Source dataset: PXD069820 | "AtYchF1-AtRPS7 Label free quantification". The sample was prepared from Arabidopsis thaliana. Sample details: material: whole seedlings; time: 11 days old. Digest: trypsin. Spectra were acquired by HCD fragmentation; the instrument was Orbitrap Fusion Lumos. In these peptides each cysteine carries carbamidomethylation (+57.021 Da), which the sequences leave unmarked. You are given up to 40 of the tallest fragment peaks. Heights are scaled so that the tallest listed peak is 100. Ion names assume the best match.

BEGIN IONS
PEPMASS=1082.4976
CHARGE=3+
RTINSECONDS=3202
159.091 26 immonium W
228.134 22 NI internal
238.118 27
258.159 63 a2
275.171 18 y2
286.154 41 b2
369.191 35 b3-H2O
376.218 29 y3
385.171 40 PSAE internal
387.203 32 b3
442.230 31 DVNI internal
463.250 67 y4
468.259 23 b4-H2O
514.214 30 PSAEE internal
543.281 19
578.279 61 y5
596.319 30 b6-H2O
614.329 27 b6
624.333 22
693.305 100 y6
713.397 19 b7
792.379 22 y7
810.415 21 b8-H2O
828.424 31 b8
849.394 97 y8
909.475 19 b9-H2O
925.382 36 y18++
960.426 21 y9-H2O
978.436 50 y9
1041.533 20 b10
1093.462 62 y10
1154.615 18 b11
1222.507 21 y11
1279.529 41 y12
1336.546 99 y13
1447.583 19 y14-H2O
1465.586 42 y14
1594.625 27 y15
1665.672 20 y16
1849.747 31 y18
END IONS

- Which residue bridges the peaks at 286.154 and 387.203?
  The interval measures 101.049 and matches threonine (T), residue mass 101.048.

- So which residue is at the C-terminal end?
  K = lysine.

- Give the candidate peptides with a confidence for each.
  WVTVGAVDVNIGANPSAEEGGEDEGVDDSTQK
Probability: 99%
Close rivals: none in contention

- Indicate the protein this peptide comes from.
  Translationally-controlled tumor protein 1 (TCTP1, P31265), residues 35 to 66.

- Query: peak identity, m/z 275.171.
  m/z: 275.171 | Ion: y2 | Description: the last 2 residues (QK), charge 1+

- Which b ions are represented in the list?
  b2, b3, b6, b7, b8, b10 and b11.